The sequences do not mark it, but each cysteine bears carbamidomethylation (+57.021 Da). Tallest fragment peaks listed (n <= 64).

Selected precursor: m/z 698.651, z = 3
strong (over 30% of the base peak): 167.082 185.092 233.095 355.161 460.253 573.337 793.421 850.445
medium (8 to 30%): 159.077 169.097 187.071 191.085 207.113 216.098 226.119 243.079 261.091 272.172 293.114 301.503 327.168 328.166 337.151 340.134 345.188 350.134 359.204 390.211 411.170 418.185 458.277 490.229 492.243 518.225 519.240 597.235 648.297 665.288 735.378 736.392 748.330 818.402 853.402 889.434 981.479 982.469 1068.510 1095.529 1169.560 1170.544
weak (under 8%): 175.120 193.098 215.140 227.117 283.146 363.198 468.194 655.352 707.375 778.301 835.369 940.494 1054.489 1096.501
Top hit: EMPAGEYFTSMGGYLTSRP - confident, 99%
Chemical formula: C92H136N22O30S2
Calculated mass: 2092.9234 Da
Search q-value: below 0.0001
Neutral mass: 2092.931 Da
Order not shown by the fragments: E1-M2, P3-Y7, R18-P19
Identified fragments: y8 850.445 | y4 460.253 | int PAGE 355.161 | y5 573.337 | a2 233.095 | y7 793.421 | int PAGEY 518.225 | y9 981.479 | y3 359.204 | int PA 169.097 | y6 736.392 | y10 1068.510 | y11 1169.560 | int PAG 226.119 | b3-H2O 340.134 | int EY 293.114 | b6-H2O 597.235 | b2 261.091 | int GE-CO 159.077 | int TSR 345.188 | y2 272.172 | b2-H2O 243.079 | int GE 187.071 | b4-H2O 411.170 | int GEY 350.134 | b5-H2O 468.194 | b7 778.301 | int LT 215.140

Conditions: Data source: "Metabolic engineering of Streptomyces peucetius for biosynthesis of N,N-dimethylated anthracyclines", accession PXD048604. The sample was obtained from Streptomyces peucetius subsp. caesius. Proteins were cut into peptides with trypsin. Acquisition: HCD on Q Exactive HF.